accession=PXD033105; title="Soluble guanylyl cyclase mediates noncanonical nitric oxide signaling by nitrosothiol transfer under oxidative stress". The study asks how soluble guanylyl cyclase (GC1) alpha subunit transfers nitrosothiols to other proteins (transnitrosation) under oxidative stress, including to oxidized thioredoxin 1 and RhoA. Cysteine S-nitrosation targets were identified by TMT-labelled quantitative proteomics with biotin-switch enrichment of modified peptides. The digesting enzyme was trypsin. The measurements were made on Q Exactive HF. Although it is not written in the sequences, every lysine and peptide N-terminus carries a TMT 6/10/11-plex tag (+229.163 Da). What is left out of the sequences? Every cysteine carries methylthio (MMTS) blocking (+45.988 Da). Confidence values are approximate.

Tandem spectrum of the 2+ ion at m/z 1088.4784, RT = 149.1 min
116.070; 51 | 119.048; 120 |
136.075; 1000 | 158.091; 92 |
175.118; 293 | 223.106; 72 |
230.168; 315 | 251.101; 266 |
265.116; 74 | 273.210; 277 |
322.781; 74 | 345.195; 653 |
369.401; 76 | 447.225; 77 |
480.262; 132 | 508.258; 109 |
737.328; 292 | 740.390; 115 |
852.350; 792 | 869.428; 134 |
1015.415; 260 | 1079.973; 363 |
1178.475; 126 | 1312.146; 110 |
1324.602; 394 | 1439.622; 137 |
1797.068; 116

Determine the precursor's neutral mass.
2174.942 Da, which is the difference m/z − 1.00728 multiplied by 2.

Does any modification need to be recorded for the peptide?
None.

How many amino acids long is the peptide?
Its length is 15 residues.

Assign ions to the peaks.
y1 = 175.118, y6 = 740.390, y7 = 869.428, y10 = 1324.602, y11 = 1439.622, b1 = 345.195, b2 = 508.258, b4 = 737.328, b5 = 852.350, b6 = 1015.415, b7 = 1178.475, y1-NH3 = 158.091, a2 = 480.262, int(SY-CO) = 223.106, int(SY) = 251.101, Imm-Y = 136.075, tag ion = 230.168

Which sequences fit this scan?
DYNDDYYEESYLTTR (confidence 99%)

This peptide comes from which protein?
Emerin (Emd, Q63190, Rattus norvegicus), residues 90 to 104.

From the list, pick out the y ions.
y1, y6, y7, y10 and y11.

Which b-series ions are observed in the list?
b1, b2, b4, b5, b6 and b7.

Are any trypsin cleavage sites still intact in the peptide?
No.